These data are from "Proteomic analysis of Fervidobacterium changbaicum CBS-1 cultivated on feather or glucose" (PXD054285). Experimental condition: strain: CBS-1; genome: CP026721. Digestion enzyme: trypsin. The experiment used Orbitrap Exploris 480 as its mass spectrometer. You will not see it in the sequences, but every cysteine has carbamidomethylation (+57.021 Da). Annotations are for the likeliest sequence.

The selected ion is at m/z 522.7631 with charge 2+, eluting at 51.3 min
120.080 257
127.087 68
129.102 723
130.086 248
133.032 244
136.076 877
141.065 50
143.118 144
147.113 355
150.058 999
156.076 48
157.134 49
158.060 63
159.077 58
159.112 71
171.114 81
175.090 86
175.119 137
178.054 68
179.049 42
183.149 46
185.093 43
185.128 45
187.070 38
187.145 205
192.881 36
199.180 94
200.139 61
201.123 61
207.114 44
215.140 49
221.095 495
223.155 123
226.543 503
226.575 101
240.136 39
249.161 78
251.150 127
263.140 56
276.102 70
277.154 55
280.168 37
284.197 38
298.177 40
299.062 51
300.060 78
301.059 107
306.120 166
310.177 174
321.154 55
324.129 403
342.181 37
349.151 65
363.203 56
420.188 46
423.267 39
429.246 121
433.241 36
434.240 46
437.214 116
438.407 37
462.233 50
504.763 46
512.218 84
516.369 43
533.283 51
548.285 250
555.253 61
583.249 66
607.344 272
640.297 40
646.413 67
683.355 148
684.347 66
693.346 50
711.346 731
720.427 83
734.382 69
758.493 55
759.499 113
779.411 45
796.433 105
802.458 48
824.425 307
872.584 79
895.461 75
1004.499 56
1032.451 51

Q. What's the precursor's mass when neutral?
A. The expression (m/z − 1.00728) × 2 evaluates to 1043.512 Da.

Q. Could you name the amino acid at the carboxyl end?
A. Methionine [M].

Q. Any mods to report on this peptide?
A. No, there is none to report.

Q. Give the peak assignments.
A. Y immonium 136.076, y(1) 150.058, b(2) 200.139, y(2) 221.095, int AYGG 349.151, b(3) 363.203, b(6) 548.285, a(7) 683.355, b(7) 711.346, a(8) 796.433, b(8) 824.425, b(9) 895.461

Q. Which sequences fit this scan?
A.
#1 KAYGGAYIAM: confident, 99%